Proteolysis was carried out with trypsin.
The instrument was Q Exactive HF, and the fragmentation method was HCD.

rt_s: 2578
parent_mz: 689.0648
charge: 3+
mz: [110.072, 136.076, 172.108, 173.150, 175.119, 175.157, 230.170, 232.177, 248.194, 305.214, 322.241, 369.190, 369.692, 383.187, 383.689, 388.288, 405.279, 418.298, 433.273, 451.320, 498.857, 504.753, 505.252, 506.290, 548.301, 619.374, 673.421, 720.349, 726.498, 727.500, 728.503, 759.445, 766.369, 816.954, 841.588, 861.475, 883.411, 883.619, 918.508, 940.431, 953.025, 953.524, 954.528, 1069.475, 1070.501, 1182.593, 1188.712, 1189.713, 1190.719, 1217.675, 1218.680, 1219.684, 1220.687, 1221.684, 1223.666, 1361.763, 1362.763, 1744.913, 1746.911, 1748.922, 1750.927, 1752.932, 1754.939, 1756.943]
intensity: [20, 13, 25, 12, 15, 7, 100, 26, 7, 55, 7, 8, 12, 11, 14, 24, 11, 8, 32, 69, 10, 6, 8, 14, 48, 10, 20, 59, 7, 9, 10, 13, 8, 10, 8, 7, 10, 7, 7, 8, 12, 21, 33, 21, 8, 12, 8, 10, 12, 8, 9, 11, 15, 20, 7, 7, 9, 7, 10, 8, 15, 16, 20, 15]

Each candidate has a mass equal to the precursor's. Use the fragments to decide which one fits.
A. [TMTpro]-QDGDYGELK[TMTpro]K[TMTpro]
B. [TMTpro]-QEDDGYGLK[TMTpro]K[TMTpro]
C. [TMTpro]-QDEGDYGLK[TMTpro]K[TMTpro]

The answer is A. The counts of b and y ions that match are 12 for A, 6 for B and 8 for C.

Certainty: very strong
Identified fragments:
451.32  y1
883.62  y2
498.86  y3^2
673.42  y6^2
759.45  y8^2
816.95  y9^2
433.27  b1
548.30  b2
720.35  b4
883.41  b5
940.43  b6
1069.48  b7
405.28  a1
136.08  Y immonium
305.21  whole tag